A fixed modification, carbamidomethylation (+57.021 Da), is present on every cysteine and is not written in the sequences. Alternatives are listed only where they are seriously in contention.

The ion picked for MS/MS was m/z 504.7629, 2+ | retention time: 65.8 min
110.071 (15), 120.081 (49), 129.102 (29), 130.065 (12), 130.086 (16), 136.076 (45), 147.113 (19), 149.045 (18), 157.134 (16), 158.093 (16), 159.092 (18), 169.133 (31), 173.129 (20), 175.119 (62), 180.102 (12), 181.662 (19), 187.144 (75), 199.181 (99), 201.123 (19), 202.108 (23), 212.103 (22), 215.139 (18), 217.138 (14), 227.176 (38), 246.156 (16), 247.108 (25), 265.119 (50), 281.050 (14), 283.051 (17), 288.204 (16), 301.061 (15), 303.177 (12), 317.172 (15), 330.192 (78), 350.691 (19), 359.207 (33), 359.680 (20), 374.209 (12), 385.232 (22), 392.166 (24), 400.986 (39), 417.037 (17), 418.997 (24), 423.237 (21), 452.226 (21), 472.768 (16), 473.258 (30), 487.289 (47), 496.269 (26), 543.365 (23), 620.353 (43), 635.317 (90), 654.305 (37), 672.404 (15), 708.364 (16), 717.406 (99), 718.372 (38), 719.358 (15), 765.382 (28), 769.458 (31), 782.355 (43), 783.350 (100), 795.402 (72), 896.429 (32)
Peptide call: LIM[+15.9949]PDFTR
ID confidence: firm
Modified residues: oxidation on M3
Monoisotopic mass: 1007.5110 Da
Explained intensity: 22%
Backbone bonds with an ion: 4 of 7
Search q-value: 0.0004
Source protein: Esterase Rv1288 (Rv1288, P9WM39)
Observed mass: 1007.511 Da
Peak assignments: y1 at 175.119, y3 at 423.237, y5 at 635.317, y6 at 782.355, b2 at 227.176, b3 at 374.209, y1-NH3 at 158.093, a2 at 199.181, p-CH4SO^2 at 472.768, immonium F at 120.081

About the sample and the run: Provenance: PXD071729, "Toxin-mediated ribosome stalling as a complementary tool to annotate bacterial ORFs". Source species: Mycobacterium tuberculosis H37Rv. The protein sample was treated with trypsin for digestion. Spectrometer: Orbitrap Eclipse.